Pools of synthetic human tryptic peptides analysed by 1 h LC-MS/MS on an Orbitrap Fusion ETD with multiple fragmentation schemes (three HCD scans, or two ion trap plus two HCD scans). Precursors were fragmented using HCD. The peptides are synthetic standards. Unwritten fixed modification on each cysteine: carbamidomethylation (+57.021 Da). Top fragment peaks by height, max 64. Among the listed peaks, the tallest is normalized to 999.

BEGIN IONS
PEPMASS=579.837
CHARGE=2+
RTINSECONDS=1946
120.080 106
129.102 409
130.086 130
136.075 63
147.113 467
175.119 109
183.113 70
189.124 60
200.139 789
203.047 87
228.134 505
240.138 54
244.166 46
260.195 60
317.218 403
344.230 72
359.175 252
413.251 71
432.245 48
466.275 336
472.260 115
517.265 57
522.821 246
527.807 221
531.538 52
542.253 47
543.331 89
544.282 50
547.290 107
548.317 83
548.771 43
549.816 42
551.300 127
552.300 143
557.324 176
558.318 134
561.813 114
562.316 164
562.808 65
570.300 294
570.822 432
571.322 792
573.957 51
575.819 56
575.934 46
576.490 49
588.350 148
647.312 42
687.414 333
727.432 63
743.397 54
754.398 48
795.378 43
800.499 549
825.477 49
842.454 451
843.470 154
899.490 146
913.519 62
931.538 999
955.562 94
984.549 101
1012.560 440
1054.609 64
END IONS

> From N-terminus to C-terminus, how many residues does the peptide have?
The peptide has 10 residues.

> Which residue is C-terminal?
It is lysine (K).

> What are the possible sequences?
NLMLVRDGIK
How sure: 99%

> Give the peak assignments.
931.538 y8+
571.322 b5+
200.139 a2+
800.499 y7+
228.134 b2+
147.113 y1+
842.454 b7+
1012.560 b9+
129.102 y1-H2O+
317.218 y3+
466.275 y8++
687.414 y6+
359.175 b3+
522.821 y9++
588.350 y5+
130.086 y1-NH3+
472.260 b4+
543.331 a5+
727.432 b6+
913.519 y8-H2O+
260.195 y2+
432.245 y4+

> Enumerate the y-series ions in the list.
y1, y2, y3, y4, y5, y6, y7, y8 and y9.

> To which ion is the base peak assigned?
m/z 931.538 is y8+: the last 8 residues (MLVRDGIK), charge 1+.

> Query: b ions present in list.
b2, b3, b4, b5, b6, b7 and b9.

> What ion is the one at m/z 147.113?
m/z: 147.113 | Ion: y1+ | Description: the last residue (K), charge 1+